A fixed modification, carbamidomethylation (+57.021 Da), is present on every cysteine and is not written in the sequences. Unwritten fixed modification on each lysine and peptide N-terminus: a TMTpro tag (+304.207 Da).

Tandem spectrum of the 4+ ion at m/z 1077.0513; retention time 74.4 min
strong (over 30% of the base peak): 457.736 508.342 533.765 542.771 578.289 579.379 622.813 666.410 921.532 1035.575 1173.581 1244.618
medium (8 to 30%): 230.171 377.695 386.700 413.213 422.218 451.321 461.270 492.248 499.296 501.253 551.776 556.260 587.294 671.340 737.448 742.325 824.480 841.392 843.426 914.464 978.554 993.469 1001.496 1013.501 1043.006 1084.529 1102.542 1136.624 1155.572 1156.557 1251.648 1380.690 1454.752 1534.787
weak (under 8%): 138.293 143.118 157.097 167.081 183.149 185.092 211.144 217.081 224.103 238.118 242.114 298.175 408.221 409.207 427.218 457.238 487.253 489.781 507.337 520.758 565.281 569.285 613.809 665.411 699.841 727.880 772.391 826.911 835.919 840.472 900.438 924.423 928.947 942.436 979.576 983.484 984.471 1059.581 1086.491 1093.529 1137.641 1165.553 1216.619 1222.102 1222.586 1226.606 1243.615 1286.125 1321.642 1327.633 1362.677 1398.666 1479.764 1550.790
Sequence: GHGDTAASTAAPLSEEGEVTSGLQALAVEDTGGPSASAGK
ID confidence: 99%
Precursor mass error: +5.1 ppm; Share of listed intensity explained: 85%; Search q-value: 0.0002; Protein: PAXIP1-associated glutamate-rich protein 1 (PAGR1, Q9BTK6); Protein positions: 6-45; Organism: Homo sapiens
Interpreted peaks: int PS-CO = 157.10 | int PS-H2O = 167.08 | int PL-CO = 183.15 | int PS = 185.09 | int PL = 211.14 | int DT = 217.08 | int GPS-H2O = 224.10 | int GPS = 242.11 | int PLS = 298.18 | b_5-H2O²⁺ = 377.70 | b_5²⁺ = 386.70 | b_6-H2O²⁺ = 413.21 | b_6²⁺ = 422.22 | int PLSE = 427.22 | y_1 = 451.32 | b_7²⁺ = 457.74 | y_7²⁺ = 461.27 | y_8²⁺ = 489.78 | b_8-H2O²⁺ = 492.25 | b_2 = 499.30 | b_8²⁺ = 501.25 | y_2 = 508.34 | b_9-H2O²⁺ = 542.77 | b_9²⁺ = 551.78 | int PLSEE = 556.26 | b_10-H2O²⁺ = 578.29 | y_3 = 579.38 | b_10²⁺ = 587.29 | b_11-H2O²⁺ = 613.81 | b_11²⁺ = 622.81 | y_4 = 666.41 | b_4 = 671.34 | b_13²⁺ = 727.88 | y_5 = 737.45 | b_5 = 772.39 | y_6 = 824.48 | b_15-H2O²⁺ = 826.91 | b_15²⁺ = 835.92 | b_6 = 843.43 | b_16²⁺ = 900.44 | b_7 = 914.46 | y_7 = 921.53 | b_17²⁺ = 928.95 | y_8 = 978.55 | b_8-H2O = 983.48 | b_18-H2O²⁺ = 984.47 | b_18²⁺ = 993.47 | b_8 = 1001.50 | y_9 = 1035.58 | b_19²⁺ = 1043.01 | b_9-H2O = 1084.53 | b_20²⁺ = 1093.53 | b_9 = 1102.54 | y_10 = 1136.62 | b_10-H2O = 1155.57 | b_22-H2O²⁺ = 1156.56 | b_22²⁺ = 1165.55 | b_10 = 1173.58 | y_23-NH3²⁺ = 1216.62 | b_23²⁺ = 1222.10 | b_11-H2O = 1226.61 | b_11 = 1244.62 | y_11 = 1251.65 | b_24²⁺ = 1286.13 | b_25²⁺ = 1321.64 | y_12-H2O = 1362.68 | y_12 = 1380.69 | b_13 = 1454.75 | y_13 = 1479.76 | y_14 = 1550.79

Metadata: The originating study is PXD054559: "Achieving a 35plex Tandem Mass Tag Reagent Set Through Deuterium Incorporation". The sample material stems from Homo sapiens. Recorded for this sample: material: cells. Enzymatic digestion was performed using trypsin. Spectra were acquired by HCD fragmentation.